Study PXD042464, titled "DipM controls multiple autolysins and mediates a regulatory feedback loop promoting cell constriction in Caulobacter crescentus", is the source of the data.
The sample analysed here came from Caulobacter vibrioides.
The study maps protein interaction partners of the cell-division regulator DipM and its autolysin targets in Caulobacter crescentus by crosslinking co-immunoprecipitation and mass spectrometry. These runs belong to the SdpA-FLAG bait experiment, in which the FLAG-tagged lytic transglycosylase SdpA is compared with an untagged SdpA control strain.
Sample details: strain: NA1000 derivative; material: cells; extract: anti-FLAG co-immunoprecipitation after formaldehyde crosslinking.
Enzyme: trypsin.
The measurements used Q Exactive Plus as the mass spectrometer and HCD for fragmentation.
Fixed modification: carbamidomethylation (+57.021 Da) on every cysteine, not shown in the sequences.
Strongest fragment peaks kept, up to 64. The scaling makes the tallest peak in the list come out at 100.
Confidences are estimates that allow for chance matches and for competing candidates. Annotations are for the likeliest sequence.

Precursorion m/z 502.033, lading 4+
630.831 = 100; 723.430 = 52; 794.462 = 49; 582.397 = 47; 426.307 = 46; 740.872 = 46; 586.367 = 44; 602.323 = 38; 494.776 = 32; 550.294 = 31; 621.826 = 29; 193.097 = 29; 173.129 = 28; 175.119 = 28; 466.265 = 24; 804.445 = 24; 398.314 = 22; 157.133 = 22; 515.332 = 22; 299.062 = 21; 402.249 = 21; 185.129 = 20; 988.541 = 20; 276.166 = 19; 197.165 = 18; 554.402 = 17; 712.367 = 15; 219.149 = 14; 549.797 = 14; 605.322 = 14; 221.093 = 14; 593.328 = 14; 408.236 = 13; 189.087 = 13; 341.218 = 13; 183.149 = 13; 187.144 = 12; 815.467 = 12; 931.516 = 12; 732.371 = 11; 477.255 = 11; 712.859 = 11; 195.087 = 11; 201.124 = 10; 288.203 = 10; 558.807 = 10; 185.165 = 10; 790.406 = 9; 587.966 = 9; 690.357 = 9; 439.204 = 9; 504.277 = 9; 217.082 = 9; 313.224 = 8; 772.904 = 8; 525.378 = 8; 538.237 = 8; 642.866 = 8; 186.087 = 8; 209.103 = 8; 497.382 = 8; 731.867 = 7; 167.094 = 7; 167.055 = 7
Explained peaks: 175.12 (y1), 288.20 (y2), 402.25 (y3), 515.33 (y4), 586.37 (y5), 723.43 (y6), 794.46 (y7), 931.52 (y8), 466.27 (y8(2+)), 988.54 (y9), 494.78 (y9(2+)), 558.81 (y10(2+)), 602.32 (y11(2+)), 630.83 (y12(2+)), 712.37 (y13(2+)), 740.87 (y14(2+)), 790.41 (y15(2+)), 313.22 (b3), 426.31 (b4), 525.38 (b5), 582.40 (b6), 550.29 (y10-NH3(2+)), 621.83 (y12-H2O(2+)), 731.87 (y14-H2O(2+)), 732.37 (y14-NH3(2+)), 398.31 (a4), 497.38 (a5), 554.40 (a6), 157.13 (internal IA-CO), 167.09 (internal GH-CO), 185.13 (internal IA), 186.09 (internal QG), 193.10 (internal GY-CO), 195.09 (internal GH), 209.10 (internal HA), 221.09 (internal GY), 341.22 (internal LNL)
Match: KIAIVGYGSQGHAHALNLR
Confidence: 99%
Mods: none
Elemental formula: C89H145N29O24
Monoisotopic mass: 2004.1017 Da
Explained intensity: 72%
Bonds covered: 16 of 18
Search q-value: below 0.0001
Protein match: Ketol-acid reductoisomerase (NADP(+)) (ilvC, B8GXW2)
Protein positions: 18-36
Measured neutral mass: 2004.103 Da